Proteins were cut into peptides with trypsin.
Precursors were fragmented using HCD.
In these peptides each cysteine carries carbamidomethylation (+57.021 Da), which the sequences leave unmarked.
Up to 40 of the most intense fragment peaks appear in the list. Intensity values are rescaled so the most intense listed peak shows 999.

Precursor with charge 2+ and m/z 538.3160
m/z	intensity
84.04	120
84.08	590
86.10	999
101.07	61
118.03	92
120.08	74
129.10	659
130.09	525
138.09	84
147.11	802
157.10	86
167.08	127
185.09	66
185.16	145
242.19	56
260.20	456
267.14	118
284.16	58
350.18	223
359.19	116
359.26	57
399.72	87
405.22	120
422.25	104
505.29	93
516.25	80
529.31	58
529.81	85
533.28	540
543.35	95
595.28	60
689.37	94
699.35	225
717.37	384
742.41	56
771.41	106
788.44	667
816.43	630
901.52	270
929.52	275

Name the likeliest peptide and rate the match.
RTFQPSVLK (99%)

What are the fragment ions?
84.04 -> imm. Q-NH3; 84.08 -> imm. K-NH3; 86.10 -> imm. L/I; 101.07 -> imm. Q; 120.08 -> imm. F; 129.10 -> y1-H2O; 130.09 -> y1-NH3; 147.11 -> y1; 157.10 -> internal PS-CO; 167.08 -> internal PS-H2O; 185.09 -> internal PS; 242.19 -> y2-H2O; 260.20 -> y2; 267.14 -> b4 2+; 284.16 -> internal PSV; 350.18 -> b6-H2O 2+; 359.19 -> b6 2+; 359.26 -> y3; 399.72 -> b7-H2O 2+; 405.22 -> b3; 505.29 -> a4; 516.25 -> b4-NH3; 529.31 -> precursor-H2O 2+; 529.81 -> precursor-NH3 2+; 533.28 -> b4; 543.35 -> y5; 689.37 -> a6; 699.35 -> b6-H2O; 717.37 -> b6; 788.44 -> a7; 816.43 -> b7; 901.52 -> a8; 929.52 -> b8

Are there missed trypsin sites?
1, on the C-terminal side of R1.

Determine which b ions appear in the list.
b3, b4, b6, b7 and b8.

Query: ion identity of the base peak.
It is imm. L/I at m/z 86.10: the immonium ion of leucine or isoleucine.